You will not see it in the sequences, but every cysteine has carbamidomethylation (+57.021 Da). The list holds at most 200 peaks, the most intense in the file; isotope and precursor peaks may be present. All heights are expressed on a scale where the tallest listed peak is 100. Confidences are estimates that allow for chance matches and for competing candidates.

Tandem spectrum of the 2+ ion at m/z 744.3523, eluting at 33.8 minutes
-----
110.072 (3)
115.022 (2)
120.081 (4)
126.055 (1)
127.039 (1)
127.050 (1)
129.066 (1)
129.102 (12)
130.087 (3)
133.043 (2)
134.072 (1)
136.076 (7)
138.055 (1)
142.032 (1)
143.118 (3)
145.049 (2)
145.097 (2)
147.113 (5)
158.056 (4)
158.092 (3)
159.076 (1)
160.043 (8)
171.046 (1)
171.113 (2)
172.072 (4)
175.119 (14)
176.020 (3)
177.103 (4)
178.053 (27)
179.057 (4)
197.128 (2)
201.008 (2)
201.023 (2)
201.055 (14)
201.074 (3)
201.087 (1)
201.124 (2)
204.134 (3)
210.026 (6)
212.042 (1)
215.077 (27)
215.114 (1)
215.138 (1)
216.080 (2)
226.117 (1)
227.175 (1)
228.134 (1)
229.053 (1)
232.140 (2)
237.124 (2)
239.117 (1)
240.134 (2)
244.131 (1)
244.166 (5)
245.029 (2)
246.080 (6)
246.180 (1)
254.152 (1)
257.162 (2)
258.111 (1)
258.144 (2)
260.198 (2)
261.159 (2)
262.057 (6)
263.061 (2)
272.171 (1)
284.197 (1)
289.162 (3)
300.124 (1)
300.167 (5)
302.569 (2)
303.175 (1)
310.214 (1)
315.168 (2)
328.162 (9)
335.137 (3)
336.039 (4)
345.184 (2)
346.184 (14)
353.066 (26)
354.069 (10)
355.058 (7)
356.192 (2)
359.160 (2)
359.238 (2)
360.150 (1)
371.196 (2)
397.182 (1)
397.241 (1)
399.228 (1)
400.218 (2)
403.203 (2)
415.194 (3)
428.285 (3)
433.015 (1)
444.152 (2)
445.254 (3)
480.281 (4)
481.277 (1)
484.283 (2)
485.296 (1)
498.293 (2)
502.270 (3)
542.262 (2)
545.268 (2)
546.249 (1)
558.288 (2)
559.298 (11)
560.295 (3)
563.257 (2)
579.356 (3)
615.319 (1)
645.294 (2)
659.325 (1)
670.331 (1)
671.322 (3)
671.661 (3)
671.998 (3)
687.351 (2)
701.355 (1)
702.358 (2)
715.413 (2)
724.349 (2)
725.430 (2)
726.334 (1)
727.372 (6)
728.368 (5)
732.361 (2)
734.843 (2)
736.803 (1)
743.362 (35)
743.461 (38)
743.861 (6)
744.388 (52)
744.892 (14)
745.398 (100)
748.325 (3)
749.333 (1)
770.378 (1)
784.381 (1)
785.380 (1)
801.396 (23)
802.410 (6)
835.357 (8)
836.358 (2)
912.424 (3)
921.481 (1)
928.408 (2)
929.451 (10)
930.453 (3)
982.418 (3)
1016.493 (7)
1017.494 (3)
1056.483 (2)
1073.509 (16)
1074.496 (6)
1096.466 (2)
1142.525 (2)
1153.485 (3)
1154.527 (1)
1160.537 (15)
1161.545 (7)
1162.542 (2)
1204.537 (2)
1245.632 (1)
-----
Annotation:
158.06,b2
158.09,y1-NH3
172.07,internal GGG
175.12,y1
215.08,b3
215.11,y2-NH3
216.08,b3 M+1
228.13,internal GGL
232.14,y2
240.13,internal GLS-H2O
258.14,internal GLS
289.16,y3
300.17,a4
315.17,internal GGLS
328.16,b4
346.18,y4
360.15,internal SGSQ
397.18,b5-H2O
415.19,b5
445.25,y5
502.27,y6
542.26,y7-NH3
559.30,y7
670.33,y8-NH3
687.35,y8
784.38,y10-NH3
785.38,y10-NH3 M+1
801.40,y10
912.42,y11-NH3
929.45,y11
930.45,y11 M+1
1016.49,y12
1017.49,y12 M+1
1056.48,y13-NH3
1073.51,y13
1142.53,b14
1160.54,y14
1161.55,y14 M+1
1162.54,y14 M+2
First choice: (+43.01)-GGGLSGSQGGQGGVGGGR - strong
Mods: carbamylation on the N-terminus | Mass error: +1.9 ppm | Intensity explained: 26% | Backbone bonds with an ion: 15 of 17 | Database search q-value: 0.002 | From protein: Uncharacterized protein (GEV33_009880, A0A8J6HFY6) | Position in protein: 194-211 | Residues whose order the peaks leave open: G1-G2

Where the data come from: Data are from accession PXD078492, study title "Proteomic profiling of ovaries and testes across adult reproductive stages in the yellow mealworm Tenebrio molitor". Sample source (organism): Tenebrio molitor. Sample details: material: ovary; time: 1 days post-eclosion. The protease here was trypsin. The mass spectrometer used was Q Exactive HF, with HCD as the fragmentation method.